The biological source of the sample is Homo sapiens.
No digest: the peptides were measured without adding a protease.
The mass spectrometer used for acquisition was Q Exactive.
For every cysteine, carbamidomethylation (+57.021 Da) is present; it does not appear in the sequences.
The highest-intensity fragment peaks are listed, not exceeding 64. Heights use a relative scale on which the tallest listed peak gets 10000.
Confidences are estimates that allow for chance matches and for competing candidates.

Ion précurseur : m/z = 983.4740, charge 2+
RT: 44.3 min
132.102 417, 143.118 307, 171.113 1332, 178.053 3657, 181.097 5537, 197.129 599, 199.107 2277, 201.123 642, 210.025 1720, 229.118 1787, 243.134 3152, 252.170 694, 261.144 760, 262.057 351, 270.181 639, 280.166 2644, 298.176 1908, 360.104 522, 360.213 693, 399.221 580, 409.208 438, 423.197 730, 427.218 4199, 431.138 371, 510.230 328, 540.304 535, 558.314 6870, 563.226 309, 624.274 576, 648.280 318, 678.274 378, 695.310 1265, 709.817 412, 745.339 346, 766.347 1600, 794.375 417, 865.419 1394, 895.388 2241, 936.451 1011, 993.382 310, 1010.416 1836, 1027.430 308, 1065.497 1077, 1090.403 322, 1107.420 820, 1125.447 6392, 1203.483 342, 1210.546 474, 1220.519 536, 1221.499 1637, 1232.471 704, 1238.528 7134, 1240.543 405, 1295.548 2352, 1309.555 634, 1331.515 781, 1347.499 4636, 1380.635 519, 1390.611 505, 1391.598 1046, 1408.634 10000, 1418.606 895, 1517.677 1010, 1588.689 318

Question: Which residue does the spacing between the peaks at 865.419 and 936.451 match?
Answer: The peaks are 71.032 apart, matching alanine (A) with residue mass 71.037.

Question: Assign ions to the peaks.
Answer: 132.102 y1, 261.144 y2, 360.213 y3, 558.314 y5, 171.113 b2, 794.375 b8, 865.419 b9, 936.451 b10, 1065.497 b11, 1295.548 b13, 1408.634 b14, 243.134 y2-H2O, 540.304 y5-H2O, 1390.611 b14-H2O, 1391.598 b14-NH3, 143.118 a2, 1380.635 a14, 280.166 PTV-H2O internal, 298.176 PTV internal, 360.104 EDD internal, 423.197 PPNN internal, 427.218 DLPT internal, 431.138 AEDD internal, 510.230 PPNNS internal, 624.274 PPNNSN internal

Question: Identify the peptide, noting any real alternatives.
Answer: {"AVPPNNSNAAEDDLPTVEL": 0.99}

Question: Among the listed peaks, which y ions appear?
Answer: y1, y2, y3 and y5.

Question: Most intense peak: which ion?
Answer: m/z 1408.634 is b14: the first 14 residues (AVPPNNSNAAEDDL), charge 1+.

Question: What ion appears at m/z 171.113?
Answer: What appears at m/z 171.113 is b2, namely the first 2 residues (AV), charge 1+.